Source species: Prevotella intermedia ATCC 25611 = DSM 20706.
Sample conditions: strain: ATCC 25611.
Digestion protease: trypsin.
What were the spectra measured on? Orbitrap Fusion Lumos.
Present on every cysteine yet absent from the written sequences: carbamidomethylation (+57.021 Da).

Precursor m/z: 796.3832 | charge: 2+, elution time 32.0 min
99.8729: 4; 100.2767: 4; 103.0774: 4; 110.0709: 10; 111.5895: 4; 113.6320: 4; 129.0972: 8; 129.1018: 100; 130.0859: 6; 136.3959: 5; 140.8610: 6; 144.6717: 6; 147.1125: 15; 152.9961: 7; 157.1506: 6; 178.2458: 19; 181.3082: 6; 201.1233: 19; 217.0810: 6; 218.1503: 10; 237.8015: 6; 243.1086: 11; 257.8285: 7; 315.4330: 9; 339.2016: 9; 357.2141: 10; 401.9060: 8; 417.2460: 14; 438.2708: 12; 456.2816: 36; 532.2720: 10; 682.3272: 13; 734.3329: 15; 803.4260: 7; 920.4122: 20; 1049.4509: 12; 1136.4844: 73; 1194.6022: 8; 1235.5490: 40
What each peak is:
147.11  y1 +K
218.15  y2 +A
417.25  y4 +QA
532.27  y5 +D
734.33  y7 +SD
920.41  y8 +W
1049.45  y9 +E
1136.48  y10 +S
1235.55  y11 +V
682.33  y12^2 +K
357.21  b3 +DLK
456.28  b4 +V
129.10  y1-H2O
130.09  y1-NH3
339.20  b3-H2O
438.27  b4-H2O
201.12  a2
217.08  internal SE
Best hit: DLKVSEWSDDQAAK (prob. 0.99)
Modifications: none | Formula: C68H106N18O26 | Matched intensity: 74% | Cleavages seen: 10 of 13 | Source protein: Small ribosomal subunit protein uS13 (rpsM, A0A2M8TIW9) | Protein positions: 43-56 | Taxon: Prevotella intermedia | Measured neutral mass: 1590.752 Da | Residues the ladder does not order: D1-L2, S8-D9, Q11-A12